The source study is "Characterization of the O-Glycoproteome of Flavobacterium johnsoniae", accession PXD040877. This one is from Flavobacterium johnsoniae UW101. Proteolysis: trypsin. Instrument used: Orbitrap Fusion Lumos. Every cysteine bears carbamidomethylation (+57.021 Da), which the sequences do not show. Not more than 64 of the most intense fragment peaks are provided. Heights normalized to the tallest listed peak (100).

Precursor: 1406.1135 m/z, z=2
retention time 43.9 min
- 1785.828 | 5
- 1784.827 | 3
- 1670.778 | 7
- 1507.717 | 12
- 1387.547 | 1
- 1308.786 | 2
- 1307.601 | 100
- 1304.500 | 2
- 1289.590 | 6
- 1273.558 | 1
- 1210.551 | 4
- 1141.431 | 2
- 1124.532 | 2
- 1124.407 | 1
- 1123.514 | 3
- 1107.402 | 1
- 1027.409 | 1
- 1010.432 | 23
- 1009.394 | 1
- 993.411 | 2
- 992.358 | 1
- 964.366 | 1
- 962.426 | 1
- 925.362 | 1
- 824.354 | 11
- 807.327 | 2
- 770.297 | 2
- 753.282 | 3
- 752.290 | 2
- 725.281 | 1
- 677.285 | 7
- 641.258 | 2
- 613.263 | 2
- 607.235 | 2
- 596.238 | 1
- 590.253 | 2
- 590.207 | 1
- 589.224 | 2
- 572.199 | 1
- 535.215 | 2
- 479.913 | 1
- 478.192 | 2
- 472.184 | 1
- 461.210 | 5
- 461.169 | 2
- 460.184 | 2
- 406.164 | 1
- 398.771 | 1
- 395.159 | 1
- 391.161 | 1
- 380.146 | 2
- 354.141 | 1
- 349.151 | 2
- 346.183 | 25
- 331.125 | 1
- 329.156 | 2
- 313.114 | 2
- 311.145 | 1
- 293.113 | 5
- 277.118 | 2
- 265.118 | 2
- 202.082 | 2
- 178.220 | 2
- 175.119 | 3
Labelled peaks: [(175.119, "y(1)"), (346.183, "y(3)"), (461.210, "y(4)"), (590.253, "y(5)"), (677.285, "y(6)"), (824.354, "y(7)"), (1010.432, "y(8)"), (1123.514, "y(9)"), (1210.551, "y(10)"), (1307.601, "y(11)"), (1507.717, "y(13)"), (1670.778, "y(14)"), (1784.827, "y(15)"), (293.113, "b(2)"), (380.146, "b(3)"), (641.258, "b(5)"), (770.297, "b(6)"), (1027.409, "b(8)"), (1141.431, "b(9)"), (1304.500, "b(10)"), (329.156, "y(3)-NH3"), (807.327, "y(7)-NH3"), (993.411, "y(8)-NH3"), (1289.590, "y(11)-H2O"), (752.290, "b(6)-H2O"), (1009.394, "b(8)-H2O"), (1124.407, "b(9)-NH3"), (1387.547, "b(11)-H2O"), (265.118, "a(2)"), (613.263, "a(5)"), (202.082, "int. SN"), (277.118, "int. FE"), (313.114, "int. ESN-H2O"), (331.125, "int. ESN"), (349.151, "int. SNF"), (391.161, "int. NFE"), (406.164, "int. FEE"), (478.192, "int. ESNF"), (535.215, "int. EQNY"), (1785.828, "y(15) iso1")]
Rank 1: YESNFEEQNYTVPSIWFSEDGNR
Probability correct: 0.99
Alternatives: none in contention
PTMs: none | Calculated monoisotopic mass: 2810.2096 Da | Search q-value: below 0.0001 | Taxon: Flavobacterium johnsoniae | Order taken from the database: Y1-E2, N4-F5, E7-Q8, T11-V12, G21-N22